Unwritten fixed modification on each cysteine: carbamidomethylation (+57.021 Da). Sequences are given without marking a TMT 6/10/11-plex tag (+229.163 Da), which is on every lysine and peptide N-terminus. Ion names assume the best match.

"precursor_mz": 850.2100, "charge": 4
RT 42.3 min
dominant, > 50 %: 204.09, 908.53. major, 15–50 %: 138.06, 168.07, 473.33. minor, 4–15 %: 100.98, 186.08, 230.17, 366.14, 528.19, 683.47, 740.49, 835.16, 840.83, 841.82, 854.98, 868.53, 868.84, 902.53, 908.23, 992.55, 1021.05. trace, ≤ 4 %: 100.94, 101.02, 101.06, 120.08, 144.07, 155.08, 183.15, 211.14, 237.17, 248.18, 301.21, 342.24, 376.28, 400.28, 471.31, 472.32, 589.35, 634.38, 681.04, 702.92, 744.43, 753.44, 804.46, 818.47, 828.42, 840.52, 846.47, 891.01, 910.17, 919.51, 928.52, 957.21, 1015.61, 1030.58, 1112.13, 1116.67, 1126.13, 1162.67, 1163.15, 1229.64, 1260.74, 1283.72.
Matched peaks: 376.28: y1, 473.33: y2, 237.17: y2++, 683.47: y4, 342.24: y4++, 740.49: y5, 868.53: y6, 1015.61: y7, 1116.67: y8, 301.21: b1, 400.28: b2, 471.31: b3, 634.38: b4, 589.35: b7++, 702.92: b9++, 753.44: b10++, 891.01: b12++, 919.51: b13++, 744.43: b10-H2O++, 818.47: b11-NH3++, 138.06: HexNAc fragment oxonium, 144.07: HexNAc fragment oxonium, 168.07: HexNAc-2H2O oxonium, 186.08: HexNAc-H2O oxonium, 204.09: HexNAc oxonium, 366.14: HexHexNAc oxonium, 528.19: Hex2HexNAc oxonium, 840.83: Y0+++, 908.53: Y1+++, 957.21: Y1+Fuc+++, 1260.74: Y0++, 155.08: internal GP, 183.15: internal PL-CO, 211.14: internal PL, 120.08: immonium F, 230.17: cleaved tag
Rank 1: AVAYGEKN[+876.3223]LTFQGPLPK at M+1 (prob. 0.90)
Formula: C143[13C]12H249N26[15N]3O54
Monoisotopic mass: 3395.7943 Da
Intensity explained: 80%
Species: Rattus norvegicus
Observed mass: 3396.811 Da (M+1 peak)

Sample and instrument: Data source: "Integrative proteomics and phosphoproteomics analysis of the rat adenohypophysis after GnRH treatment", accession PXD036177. Sample source (organism): Rattus norvegicus. Sample details: material: adenohypophysis; multiplexed conditions: negative control and GnRH (gonadorelin) treated. The digest was prepared with trypsin. Spectra were recorded on Q Exactive HF using HCD fragmentation.